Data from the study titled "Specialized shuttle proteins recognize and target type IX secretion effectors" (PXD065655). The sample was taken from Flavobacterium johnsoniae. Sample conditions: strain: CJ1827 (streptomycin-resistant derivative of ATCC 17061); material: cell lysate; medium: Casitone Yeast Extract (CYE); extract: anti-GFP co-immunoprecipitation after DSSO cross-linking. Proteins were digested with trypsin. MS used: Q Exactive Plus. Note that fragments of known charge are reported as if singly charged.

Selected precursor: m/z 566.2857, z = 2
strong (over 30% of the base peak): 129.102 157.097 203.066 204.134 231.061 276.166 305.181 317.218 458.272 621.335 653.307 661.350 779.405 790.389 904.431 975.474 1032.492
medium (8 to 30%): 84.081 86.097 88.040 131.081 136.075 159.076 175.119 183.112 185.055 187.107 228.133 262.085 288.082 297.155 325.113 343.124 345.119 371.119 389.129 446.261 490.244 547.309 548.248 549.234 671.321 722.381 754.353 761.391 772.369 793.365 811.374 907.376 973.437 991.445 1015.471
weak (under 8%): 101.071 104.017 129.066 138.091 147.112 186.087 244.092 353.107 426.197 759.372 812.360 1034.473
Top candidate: VGANENTEIK(cam) (confidence 0.50) / VGANENTE(cam)IK (confidence 0.10) / another sequence or form (confidence 0.40)
Localization is not certain.
Fragment annotation, taking the likeliest candidate: 86.097 is imm(L/I), 129.102 is a2, 157.097 is b2, 187.107 is y1-NH3, 204.134 is y1, 228.133 is b3, 317.218 is y2, 446.261 is y3, 547.309 is y4, 661.350 is y5, 790.389 is y6, 904.431 is y7, 975.474 is y8, 1015.471 is y9-NH3, 1032.492 is y9